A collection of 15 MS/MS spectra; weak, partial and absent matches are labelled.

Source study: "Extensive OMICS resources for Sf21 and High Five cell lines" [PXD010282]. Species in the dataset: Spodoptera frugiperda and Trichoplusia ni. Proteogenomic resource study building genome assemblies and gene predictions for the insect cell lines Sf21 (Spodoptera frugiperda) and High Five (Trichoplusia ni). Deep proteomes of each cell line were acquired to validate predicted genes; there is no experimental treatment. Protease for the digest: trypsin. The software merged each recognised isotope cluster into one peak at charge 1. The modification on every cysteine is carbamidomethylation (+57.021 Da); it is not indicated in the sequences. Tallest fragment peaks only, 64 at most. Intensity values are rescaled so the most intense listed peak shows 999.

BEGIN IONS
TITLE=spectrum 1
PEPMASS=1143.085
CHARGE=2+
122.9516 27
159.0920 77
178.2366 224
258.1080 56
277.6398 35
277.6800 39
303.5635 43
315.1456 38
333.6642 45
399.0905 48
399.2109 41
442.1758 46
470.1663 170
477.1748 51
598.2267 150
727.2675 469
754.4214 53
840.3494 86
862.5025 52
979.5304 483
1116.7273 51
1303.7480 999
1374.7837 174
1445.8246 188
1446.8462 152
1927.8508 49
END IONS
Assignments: y8 = 754.42, y10 +PQ = 979.53, y13 +PVK = 1303.75, y14 +A = 1374.78, y15 +A = 1445.82, b4 = 470.17, b5 +Q = 598.23, b6 +E = 727.27, b7 +L = 840.35, int(QE) = 258.11, int(WQ) = 315.15, immonium W = 159.09
Candidates, best first: {"AN[Ammonia-loss]DWQELAAPVKPQPAAAATPR": "very weak"}

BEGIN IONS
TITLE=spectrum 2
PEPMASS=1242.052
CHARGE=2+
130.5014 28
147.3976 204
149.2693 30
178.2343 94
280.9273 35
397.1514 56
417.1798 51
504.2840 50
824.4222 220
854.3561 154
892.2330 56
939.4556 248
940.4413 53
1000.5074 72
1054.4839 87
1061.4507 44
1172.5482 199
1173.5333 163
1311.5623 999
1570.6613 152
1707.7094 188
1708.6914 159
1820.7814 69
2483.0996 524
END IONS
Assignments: y7 = 824.42, y8 +D = 939.46, y9 +N[Deamidated] = 1054.48, y11 +PC = 1311.56, y14 +SGD = 1570.66, y15 +H = 1707.71, y15++ = 854.36, y16 +I = 1820.78, y19++ +GLM = 1061.45, b9 = 1000.51, b11 +GD = 1172.55, precursor = 2483.10, int(DGLM) = 417.18
Candidates, best first: {"FVDGLMIHSGDPCN[Deamidated]DYVNTATR": "strong"}
PTMs: deamidation on N14
Elemental formula: C105H159N29O37S2
Calculated mass: 2482.0893 Da
Cleavages seen: 9 of 21
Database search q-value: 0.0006
Residues whose order the peaks leave open: F1-D3, G4-M6, G10-D11, P12-C13, Y16-R22

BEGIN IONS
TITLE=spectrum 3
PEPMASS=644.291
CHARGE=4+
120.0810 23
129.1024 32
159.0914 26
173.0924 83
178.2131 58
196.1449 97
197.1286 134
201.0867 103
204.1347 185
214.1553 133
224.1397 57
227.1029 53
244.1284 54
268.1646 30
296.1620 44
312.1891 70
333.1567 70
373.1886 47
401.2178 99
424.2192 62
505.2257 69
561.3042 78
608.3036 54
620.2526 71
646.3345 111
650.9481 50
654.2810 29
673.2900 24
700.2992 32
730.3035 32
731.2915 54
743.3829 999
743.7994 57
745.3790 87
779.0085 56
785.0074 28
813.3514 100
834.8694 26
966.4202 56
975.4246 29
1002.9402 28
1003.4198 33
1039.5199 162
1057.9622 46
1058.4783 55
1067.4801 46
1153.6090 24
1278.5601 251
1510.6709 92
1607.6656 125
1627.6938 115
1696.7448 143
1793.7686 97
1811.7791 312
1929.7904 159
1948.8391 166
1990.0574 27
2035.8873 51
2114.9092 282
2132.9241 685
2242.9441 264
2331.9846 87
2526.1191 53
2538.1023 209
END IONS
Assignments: y2 +GK = 204.13, y5 +EGD = 505.23, y14 = 1510.67, y15++ +D = 813.35, y16 +W = 1811.78, y17 +H = 1948.84, y18 +S = 2035.89, y19 +P = 2132.92, y1-H2O = 129.10, y16-H2O = 1793.77, y19-H2O = 2114.91, y19-H2O++ = 1057.96, b2-H2O = 224.14, b3-NH3 = 296.16, b4-H2O = 424.22, b6-H2O = 608.30, b7-H2O++ = 373.19, a2 = 214.16, immonium W = 159.09
Candidates, best first: {"QLAEPSHWDSLNSPLIQDEGDGK + a calcium ion in place of two protons (+37.947 Da) (site open)": "weak"}

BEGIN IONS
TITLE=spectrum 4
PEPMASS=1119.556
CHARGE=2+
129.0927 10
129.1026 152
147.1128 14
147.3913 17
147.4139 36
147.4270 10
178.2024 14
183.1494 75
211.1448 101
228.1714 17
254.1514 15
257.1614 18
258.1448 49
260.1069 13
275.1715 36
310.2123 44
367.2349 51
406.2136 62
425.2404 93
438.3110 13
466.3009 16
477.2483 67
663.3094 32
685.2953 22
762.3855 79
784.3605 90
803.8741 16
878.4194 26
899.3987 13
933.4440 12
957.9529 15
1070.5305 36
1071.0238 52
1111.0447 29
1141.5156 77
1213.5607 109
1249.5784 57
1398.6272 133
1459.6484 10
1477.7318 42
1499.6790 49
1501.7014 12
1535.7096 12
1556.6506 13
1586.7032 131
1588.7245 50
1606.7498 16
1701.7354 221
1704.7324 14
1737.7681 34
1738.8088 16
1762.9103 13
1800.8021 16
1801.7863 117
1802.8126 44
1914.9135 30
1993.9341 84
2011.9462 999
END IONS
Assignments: y1 +K = 147.11, y2 +Q = 275.17, y3 +M = 406.21, y4 +A = 477.25, y6 +GE[Cation:Na] = 685.30, y7 +V = 784.36, y8 +D = 899.40, y10 +LE = 1141.52, y12 +WA = 1398.63, y13 +T = 1499.68, y14 +S = 1586.70, y15 +D = 1701.74, y16 +V = 1800.80, b2 +VK = 228.17, b4 +PL = 438.31, y1-H2O = 129.10, y2-H2O = 257.16, y2-NH3 = 258.14, y18-NH3 = 1993.93, b2-NH3 = 211.14, precursor-NH3++ = 1111.04, int(PLV) = 310.21, int(PLVD) = 425.24
Candidates, best first: {"VKPLVDSTWALEDVGEAMQK plus a sodium ion in place of a proton (+21.982 Da), site not determined": "strong"}

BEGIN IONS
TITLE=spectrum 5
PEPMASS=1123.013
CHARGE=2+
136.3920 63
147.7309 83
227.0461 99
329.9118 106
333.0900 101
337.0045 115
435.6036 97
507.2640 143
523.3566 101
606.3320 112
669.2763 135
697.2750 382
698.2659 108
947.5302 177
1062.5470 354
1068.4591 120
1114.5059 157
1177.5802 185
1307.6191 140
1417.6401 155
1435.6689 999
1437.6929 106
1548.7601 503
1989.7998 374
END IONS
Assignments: y5 = 507.26, y6 +V = 606.33, y9 +EVL = 947.53, y10 +D = 1062.55, y11 +N[Deamidated] = 1177.58, y13 +EE = 1435.67, y14 +I = 1548.76, b3 +DGC = 333.09, b6 +LNH = 697.28, b9 +IEE = 1068.46, y13-H2O = 1417.64, a6 = 669.28, precursor-NH3++ = 1114.51
Candidates, best first: {"DGCLNHIEEN[Deamidated]DEVLVAGFGR": "strong"}
PTMs: deamidation on N10
Elemental formula: C94H145N27O35S
Calculated mass: 2244.0117 Da
Cleavages seen: 8 of 19
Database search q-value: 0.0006
Residues whose order the peaks leave open: D1-C3, L4-H6, E12-L14, A16-R20

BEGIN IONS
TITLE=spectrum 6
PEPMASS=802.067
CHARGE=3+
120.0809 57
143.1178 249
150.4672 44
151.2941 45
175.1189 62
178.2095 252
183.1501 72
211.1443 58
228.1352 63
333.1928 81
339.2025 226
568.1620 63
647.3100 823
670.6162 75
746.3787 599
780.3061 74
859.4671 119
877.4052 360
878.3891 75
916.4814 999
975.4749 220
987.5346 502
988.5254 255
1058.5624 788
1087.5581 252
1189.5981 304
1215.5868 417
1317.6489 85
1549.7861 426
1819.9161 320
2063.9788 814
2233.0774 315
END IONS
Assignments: y1 +R = 175.12, y3 +SA = 333.19, y6 +GQE = 647.31, y7 +V = 746.38, y8 +L = 859.47, y9 +G = 916.48, y10 +A = 987.53, y11 +A = 1058.56, y12 +M = 1189.60, y13 +Q = 1317.65, y20 = 2063.98, b3 +GLG = 228.14, b9 = 877.41, b11 +PI = 1087.56, b12 +Q = 1215.59, a2 = 143.12, int(PI-CO) = 183.15, int(PI) = 211.14, int(PIQ) = 339.20
Candidates, best first: {"GLGLDENGVPIQMAAGLVGQESAR, carrying a sodium ion in place of a proton (+21.982 Da) at an undetermined site": "strong"}

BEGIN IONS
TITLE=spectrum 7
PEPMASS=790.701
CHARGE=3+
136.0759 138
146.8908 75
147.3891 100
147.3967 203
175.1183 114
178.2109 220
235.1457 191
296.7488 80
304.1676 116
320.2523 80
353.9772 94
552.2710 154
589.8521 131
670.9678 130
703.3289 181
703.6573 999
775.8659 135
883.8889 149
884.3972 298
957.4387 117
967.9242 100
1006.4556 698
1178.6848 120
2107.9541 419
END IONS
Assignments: y1 +R = 175.12, y13++ = 775.87, y15++ +TN[Deamidated] = 883.89, y16++ +F = 957.44, y18 +PP = 2107.95, y18+++ = 703.33, b9 = 1006.46, a2 = 235.15, immonium Y = 136.08, y15++ 13C = 884.40
Candidates, best first: {"YVPPFTN[Deamidated]DAFDELERDGVER": "moderate"}

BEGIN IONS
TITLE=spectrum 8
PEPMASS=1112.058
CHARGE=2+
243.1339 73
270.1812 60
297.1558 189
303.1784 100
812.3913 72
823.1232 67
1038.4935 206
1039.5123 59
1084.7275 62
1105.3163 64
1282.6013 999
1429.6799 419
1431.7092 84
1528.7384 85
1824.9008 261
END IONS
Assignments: y2 +QR = 303.18, y7 = 812.39, y9 +PE = 1038.49, y11 +PF = 1282.60, y12 +F = 1429.68, y13 +V = 1528.74, y16 +PAQ = 1824.90, b3 +GVL = 270.18, int(LE) = 243.13, int(PAQ) = 297.16
Candidates, best first: {"GVLEPAQVFPFPEPLSD[Dehydrated]DQR": "very weak", "GVLEPAQVFPFPEPLSDD[Dehydrated]QR": "very weak"}
Positional isomers that this scan does not fully resolve.

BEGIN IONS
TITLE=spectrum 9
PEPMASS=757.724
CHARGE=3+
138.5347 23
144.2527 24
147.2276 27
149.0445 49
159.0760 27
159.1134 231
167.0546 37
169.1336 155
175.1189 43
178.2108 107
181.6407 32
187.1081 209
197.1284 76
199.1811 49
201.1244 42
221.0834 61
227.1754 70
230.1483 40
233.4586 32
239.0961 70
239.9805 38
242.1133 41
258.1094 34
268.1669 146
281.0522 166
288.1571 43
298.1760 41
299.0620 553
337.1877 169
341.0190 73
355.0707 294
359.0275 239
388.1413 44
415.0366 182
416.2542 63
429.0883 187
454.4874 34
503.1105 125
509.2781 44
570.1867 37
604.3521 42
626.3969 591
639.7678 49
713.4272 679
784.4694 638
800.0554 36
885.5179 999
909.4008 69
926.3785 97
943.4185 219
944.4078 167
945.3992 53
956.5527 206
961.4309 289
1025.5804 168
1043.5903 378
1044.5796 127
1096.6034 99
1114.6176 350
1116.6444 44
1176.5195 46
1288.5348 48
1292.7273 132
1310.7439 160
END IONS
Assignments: y1 +R = 175.12, y4 +LAG = 416.25, y6 +PL = 626.40, y7 +S = 713.43, y8 +A = 784.47, y9 +T = 885.52, y10 +A = 956.55, y11 +S = 1043.59, y12 +A = 1114.62, y14 +PV = 1310.74, b2 +SV = 187.11, b3 +T = 288.16, b11 = 961.43, y11-H2O = 1025.58, y12-H2O = 1096.60, y14-H2O = 1292.73, b11-H2O = 943.42, b11-NH3 = 944.41, a2 = 159.11, int(AS) = 159.08, int(PV-CO) = 169.13, int(PV) = 197.13, int(LL-CO) = 199.18, int(VT) = 201.12, int(LL) = 227.18, int(PVA) = 268.17, int(TPV) = 298.18
Candidates, best first: {"SVTN[Deamidated]GNSGAATPVASATASPLLAGR": "moderate", "SVTNGN[Deamidated]SGAATPVASATASPLLAGR": "very weak"}

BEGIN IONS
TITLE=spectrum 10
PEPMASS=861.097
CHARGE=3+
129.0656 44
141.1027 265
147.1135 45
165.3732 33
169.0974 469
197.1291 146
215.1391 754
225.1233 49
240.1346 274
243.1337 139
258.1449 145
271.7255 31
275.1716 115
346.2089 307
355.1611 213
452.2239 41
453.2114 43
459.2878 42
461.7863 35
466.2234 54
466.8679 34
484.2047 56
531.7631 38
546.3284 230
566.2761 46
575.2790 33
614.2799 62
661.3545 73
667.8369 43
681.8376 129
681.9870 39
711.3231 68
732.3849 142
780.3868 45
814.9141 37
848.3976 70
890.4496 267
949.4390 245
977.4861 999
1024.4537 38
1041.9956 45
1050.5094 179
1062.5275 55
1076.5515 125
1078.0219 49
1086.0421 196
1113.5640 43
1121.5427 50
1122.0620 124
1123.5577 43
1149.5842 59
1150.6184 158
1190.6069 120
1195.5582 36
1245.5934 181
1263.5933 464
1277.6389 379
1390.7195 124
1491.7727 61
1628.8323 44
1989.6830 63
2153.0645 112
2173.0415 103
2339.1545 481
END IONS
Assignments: y1 +K = 147.11, y2 +Q = 275.17, y3 +A = 346.21, y4 +I = 459.29, y5 +S = 546.33, y6 +D = 661.35, y7 +A = 732.38, y9 +GT = 890.45, y10 +S = 977.49, y11 +V = 1076.55, y12 +N = 1190.61, y13 +S = 1277.64, y14 +L = 1390.72, y15 +T = 1491.77, y16 +H = 1628.83, y16++ = 814.91, y20++ = 1050.51, y21++ +A = 1086.04, y22++ +A = 1121.54, y23 +P = 2339.15, y23+++ = 780.39, b2 +EI = 243.13, y2-NH3 = 258.14, y20-NH3++ = 1042.00, y21-H2O = 2153.06, b2-H2O = 225.12, a2 = 215.14, int(PA-CO) = 141.10, int(PA) = 169.10, int(PAA) = 240.13, int(PAAN[Deamidated]) = 355.16, int(PAAN[Deamidated]E) = 484.20
Candidates, best first: {"EIPAAN[Deamidated]EVQHTLSNVSGTADSIAQK": "strong"}
PTMs: deamidation on N6
Elemental formula: C108H177N31O42
Calculated mass: 2580.2667 Da
Cleavages seen: 19 of 24
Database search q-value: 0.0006
Organism: Trichoplusia ni
Residues whose order the peaks leave open: E1-I2, N6-Q9, G17-T18

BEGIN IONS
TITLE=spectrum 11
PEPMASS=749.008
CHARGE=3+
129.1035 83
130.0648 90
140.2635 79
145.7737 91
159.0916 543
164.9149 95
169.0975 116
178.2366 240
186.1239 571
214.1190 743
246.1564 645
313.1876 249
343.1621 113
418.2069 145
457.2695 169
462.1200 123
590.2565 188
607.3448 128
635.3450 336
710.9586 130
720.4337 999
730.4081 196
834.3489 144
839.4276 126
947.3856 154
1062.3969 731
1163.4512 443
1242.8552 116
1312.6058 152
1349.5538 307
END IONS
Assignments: y2 +AR = 246.16, y4 +GD = 418.21, y6 +GD = 590.26, y9 +NNE = 947.39, y10 +N[Deamidated] = 1062.40, y11 +T = 1163.45, y12 +W = 1349.55, b2 +NV = 214.12, b3 +V = 313.19, a2 = 186.12, immonium W = 159.09
Candidates, best first: {"NVVIGNEAVWTN[Deamidated]NNEGDGDAR": "strong"}
PTMs: deamidation on N12
Elemental formula: C92H141N29O37
Calculated mass: 2244.0043 Da
Cleavages seen: 9 of 20
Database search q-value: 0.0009
Organism: Trichoplusia ni
Residues whose order the peaks leave open: N1-V2, I4-V9, N13-E15, G16-D17, G18-D19, A20-R21

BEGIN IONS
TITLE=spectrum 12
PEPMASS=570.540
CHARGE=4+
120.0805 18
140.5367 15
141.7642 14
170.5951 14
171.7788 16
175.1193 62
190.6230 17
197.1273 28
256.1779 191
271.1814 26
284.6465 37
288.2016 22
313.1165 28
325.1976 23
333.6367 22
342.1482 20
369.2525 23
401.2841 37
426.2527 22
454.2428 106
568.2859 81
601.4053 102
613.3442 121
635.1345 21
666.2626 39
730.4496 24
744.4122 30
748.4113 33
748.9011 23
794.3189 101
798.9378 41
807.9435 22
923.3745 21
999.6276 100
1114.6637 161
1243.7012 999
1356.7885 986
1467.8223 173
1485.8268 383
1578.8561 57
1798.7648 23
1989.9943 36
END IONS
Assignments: y1 +R = 175.12, y2 +L = 288.20, y3 +I = 401.28, y5 +SL = 601.41, y6 +E = 730.45, y8 +RL = 999.63, y9 +D = 1114.66, y10 +E = 1243.70, y11 +I = 1356.79, y12 +E = 1485.83, b2 +RV = 256.18, b5 +S[Phospho]EN = 666.26, b5++ = 333.64, b6 +Q = 794.32, b7 +E = 923.37, y2-NH3 = 271.18, y10-H2O++ = 613.34, y12-H2O = 1467.82, y13-NH3++ = 798.94, b2-NH3++ = 120.08, b3-H3PO4 = 325.20, b4-H3PO4 = 454.24, b5-H3PO4 = 568.29, b5-H3PO4++ = 284.65
Candidates, best first: {"RVS[Phospho]ENQEIEDRLESLILR": "very strong"}
PTMs: phosphorylation on S3
Elemental formula: C92H160N29O36P
Calculated mass: 2278.1318 Da
Cleavages seen: 12 of 17
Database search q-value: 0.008
Residues whose order the peaks leave open: R1-V2, S3-N5, R11-L12, S14-L15

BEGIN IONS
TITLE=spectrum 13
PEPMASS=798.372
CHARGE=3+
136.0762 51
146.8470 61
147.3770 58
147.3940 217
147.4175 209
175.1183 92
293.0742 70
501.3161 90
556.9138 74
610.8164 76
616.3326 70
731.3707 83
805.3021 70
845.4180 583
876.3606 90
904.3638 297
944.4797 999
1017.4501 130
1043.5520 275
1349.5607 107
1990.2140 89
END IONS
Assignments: y1 +R = 175.12, y5 = 501.32, y6 +D = 616.33, y7 +D = 731.37, y8 +N = 845.42, y9 +V = 944.48, y10 +V = 1043.55, b7 = 805.30, b8 +V = 904.36, b9 +I = 1017.45, b13 = 1349.56, immonium Y = 136.08
Candidates, best first: {"YMNGHSDVIM[Oxidation]GGAVVNDDALAAR at M+1": "strong"}
PTMs: oxidation on M10
Elemental formula: C99H158N30O35S2
Calculated mass: 2391.0947 Da
Cleavages seen: 10 of 22
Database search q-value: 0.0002
Organism: Trichoplusia ni
Residues whose order the peaks leave open: Y1-D7, M10-A13, A19-A22

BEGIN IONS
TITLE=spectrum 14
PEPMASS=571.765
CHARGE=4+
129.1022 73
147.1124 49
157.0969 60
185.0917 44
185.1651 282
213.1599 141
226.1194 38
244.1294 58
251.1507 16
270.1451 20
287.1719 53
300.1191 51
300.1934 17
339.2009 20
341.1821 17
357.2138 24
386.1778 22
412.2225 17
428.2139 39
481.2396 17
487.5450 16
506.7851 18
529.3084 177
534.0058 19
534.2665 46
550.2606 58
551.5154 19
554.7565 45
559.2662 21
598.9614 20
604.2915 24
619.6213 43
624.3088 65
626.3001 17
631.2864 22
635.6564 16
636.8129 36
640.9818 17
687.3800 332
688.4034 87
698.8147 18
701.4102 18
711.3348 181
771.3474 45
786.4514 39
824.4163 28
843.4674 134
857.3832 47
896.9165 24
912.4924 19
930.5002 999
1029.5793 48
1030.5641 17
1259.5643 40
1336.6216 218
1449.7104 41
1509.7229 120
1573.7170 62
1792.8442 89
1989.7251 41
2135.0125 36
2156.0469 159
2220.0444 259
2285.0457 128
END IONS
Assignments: y1 +K = 147.11, y11+++ = 487.55, y12 +L = 1573.72, y15+++ +PAD = 619.62, b2 +SP = 185.09, b3 +D = 300.12, b4 +K = 428.21, b7 +PAD = 711.33, b8 +L = 824.42, b9++ +H = 481.24, b10++ +M[Oxidation] = 554.76, b11++ +V = 604.29, b12 +E = 1336.62, b13 +I = 1449.71, y1-H2O = 129.10, y12-CH4SO = 1509.72, y15-CH4SO = 1792.84, a2 = 157.10
Candidates, best first: {"SPDKPADLHM[Oxidation]VEIM[Dioxidation]EMQHK": "weak", "SPDKPADLHM[Oxidation]VEIMEM[Dioxidation]QHK": "weak"}
Positional isomers that this scan does not fully resolve.
Organism: Trichoplusia ni

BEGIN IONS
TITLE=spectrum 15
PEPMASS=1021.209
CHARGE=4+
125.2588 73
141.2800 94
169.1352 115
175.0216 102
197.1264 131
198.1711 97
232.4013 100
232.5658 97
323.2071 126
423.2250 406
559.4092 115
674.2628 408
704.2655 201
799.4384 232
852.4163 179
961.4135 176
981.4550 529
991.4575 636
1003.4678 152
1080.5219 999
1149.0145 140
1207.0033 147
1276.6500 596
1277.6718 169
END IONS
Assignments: y3 +FEK = 423.23, y7 = 852.42, y8 +E = 981.46, y9 +V = 1080.52, y11 +PV = 1276.65, int(PPK) = 323.21
Candidates, best first: {"QNTENTEEKNDNEDEDTPPKVEFTPVVEENSVFEK at M+1": "weak", "QNTEN[Deamidated]TEEKNDNEDEDTPPKVEFTPVVEENSVFEK": "very weak"}
The 1 Da shift has two readings: isotope or deamidation.